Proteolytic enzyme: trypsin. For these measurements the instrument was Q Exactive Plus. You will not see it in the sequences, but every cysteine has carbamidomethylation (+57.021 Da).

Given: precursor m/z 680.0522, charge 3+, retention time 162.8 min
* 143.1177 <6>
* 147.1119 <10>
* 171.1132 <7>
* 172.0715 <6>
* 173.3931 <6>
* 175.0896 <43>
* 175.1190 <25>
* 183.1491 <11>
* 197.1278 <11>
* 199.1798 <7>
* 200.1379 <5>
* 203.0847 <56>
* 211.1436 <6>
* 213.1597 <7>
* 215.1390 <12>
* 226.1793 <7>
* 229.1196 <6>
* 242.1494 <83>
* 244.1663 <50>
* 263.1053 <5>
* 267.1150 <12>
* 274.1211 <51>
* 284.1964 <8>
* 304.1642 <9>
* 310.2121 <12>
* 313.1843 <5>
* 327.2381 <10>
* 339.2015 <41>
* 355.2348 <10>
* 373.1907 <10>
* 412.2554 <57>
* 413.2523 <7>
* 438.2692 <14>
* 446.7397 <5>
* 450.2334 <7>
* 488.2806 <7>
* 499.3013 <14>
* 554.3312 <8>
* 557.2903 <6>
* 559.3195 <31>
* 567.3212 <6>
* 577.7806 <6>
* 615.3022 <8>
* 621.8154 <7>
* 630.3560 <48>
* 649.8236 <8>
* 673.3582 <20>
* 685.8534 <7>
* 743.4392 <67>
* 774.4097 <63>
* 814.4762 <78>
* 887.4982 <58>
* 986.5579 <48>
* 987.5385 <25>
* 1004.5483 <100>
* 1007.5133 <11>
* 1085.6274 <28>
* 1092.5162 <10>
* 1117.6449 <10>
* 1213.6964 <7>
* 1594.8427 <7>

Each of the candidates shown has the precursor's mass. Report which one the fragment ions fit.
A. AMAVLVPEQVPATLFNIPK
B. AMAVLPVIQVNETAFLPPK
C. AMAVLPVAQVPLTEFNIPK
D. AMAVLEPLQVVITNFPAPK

D fits best. b and y ions that find a matching peak: 5 for A, 6 for B, 5 for C and 13 for D.

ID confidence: secure, 99%
Matched peaks: internal AV-CO (143.1177) | y1 (147.1119) | internal AV (171.1132) | a2 (175.0896) | internal PL-CO (183.1491) | internal IT-H2O (197.1278) | b2 (203.0847) | internal PL (211.1436) | internal VL (213.1597) | internal IT (215.1390) | internal LQ (242.1494) | y2 (244.1663) | b3 (274.1211) | internal AVL (284.1964) | internal PLQ (339.2015) | b4 (373.1907) | y4 (412.2554) | internal PLQV (438.2692) | y5 (559.3195) | y6 (673.3582) | y7 (774.4097) | y8 (887.4982) | y9 (986.5579) | y10 (1085.6274) | y11 (1213.6964)